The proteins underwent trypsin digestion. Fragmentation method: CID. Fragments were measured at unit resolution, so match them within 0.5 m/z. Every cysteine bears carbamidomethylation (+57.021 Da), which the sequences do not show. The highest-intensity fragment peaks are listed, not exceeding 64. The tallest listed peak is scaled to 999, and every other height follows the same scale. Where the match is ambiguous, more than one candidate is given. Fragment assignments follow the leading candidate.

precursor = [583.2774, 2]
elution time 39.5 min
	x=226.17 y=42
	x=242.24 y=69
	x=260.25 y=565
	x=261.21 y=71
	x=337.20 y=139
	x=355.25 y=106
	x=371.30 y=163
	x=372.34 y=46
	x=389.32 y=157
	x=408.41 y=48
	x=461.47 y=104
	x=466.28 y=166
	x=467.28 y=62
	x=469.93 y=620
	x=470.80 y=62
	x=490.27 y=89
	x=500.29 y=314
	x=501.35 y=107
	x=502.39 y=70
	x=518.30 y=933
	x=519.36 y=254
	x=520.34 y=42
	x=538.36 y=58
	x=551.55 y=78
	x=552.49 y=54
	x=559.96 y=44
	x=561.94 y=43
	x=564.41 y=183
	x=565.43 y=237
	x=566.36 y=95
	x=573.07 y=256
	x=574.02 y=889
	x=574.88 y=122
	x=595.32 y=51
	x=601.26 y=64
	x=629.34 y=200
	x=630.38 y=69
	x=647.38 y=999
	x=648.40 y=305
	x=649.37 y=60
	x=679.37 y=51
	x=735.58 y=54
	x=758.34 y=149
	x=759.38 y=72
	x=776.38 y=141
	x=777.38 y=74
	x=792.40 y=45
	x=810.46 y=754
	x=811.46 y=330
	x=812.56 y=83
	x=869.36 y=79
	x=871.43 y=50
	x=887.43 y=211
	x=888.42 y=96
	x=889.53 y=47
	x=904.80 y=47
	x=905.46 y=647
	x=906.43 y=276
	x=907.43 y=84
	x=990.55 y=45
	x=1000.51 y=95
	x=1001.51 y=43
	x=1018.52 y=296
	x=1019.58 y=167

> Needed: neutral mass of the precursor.
The value is 1164.540 Da, the product of (m/z − 1.00728) and 2.

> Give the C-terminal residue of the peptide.
K, that is, lysine.

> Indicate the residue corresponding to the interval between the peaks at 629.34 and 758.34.
The interval measures 129.00 and matches glutamate (E), residue mass 129.04.

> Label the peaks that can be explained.
226.17 [b2-H2O] | 355.25 [b3-NH3] | 408.41 [y3] | 574.02 [prec-H2O^2] | 629.34 [b5] | 630.38 [b5 isotope] | 758.34 [b6] | 759.38 [b6 isotope] | 776.38 [y6-H2O] | 887.43 [b7-H2O] | 905.46 [b7] | 906.43 [b7 isotope] | 1018.52 [y8-H2O]

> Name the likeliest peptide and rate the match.
#1 (fo)-TNQEKEFNK [90%]
#2 M(ox)ELQEMQLK [5%]
More than one peptide fits the precursor and some of the fragments.

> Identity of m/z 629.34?
m/z 629.34, ion b5, the first 5 residues (TNQEK), charge 1+.

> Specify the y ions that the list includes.
y3.

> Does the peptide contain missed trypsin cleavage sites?
Missed sites: 1, after K5.